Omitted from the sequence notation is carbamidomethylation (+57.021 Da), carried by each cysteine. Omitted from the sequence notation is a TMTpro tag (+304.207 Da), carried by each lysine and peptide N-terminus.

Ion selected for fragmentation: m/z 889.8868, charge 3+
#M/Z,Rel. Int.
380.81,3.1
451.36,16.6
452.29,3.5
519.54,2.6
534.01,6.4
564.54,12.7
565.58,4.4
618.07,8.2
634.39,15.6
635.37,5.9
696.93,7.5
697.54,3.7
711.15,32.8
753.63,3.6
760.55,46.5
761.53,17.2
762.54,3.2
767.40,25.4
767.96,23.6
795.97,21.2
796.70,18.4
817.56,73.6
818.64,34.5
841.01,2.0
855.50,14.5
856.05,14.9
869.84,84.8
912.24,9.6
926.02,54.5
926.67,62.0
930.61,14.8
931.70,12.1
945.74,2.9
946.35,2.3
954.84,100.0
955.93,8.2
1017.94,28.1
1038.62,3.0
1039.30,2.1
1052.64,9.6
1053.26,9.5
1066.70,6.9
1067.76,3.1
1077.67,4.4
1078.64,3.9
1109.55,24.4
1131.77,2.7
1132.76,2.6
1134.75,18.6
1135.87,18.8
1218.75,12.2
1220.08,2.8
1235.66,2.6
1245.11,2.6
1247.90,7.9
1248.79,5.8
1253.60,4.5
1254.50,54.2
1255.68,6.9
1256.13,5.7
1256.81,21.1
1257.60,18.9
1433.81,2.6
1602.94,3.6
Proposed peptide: TIDKPAWLGFLGPVIK
Match confidence: confident
Formula: C110[13C]21H210N22[15N]6O29; Intensity explained: 66%; Backbone bonds with an ion: 12 of 15; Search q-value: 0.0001; Species: Mus musculus; Order not fixed by the main ion series: I2-D3, P5-A6, P13-V14
Fragment matches:
380.81  y4(2+)
451.36  y1
452.29  y1+i
534.01  b4(2+)
564.54  y2
565.58  y2+i
618.07  b6(2+)
634.39  b3
635.37  b3+i
711.15  b7(2+)
760.55  y4
761.53  y4+i
767.40  b8(2+)
795.97  b9(2+)
817.56  y5
818.64  y5+i
869.84  b10(2+)
926.02  b11(2+)
930.61  y6
945.74  b12-18(2+)
954.84  b12(2+)
1017.94  y13(2+)
1052.64  b14(2+)
1066.70  b4
1067.76  b4+i
1077.67  y7
1109.55  b15(2+)
1131.77  y15(2+)
1134.75  y8
1247.90  y9
1248.79  y9+i
1433.81  y10

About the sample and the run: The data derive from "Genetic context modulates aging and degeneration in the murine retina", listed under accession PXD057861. Source species: Mus musculus. Sample conditions: material: retina; mixed conditions: nine mouse strains at 4, 12 and 18 months, both sexes, plus pooled carrier channel. The digest was prepared with trypsin. The measurements used Orbitrap Eclipse as the mass spectrometer and CID for fragmentation. Fragment m/z values are accurate only to about 0.5.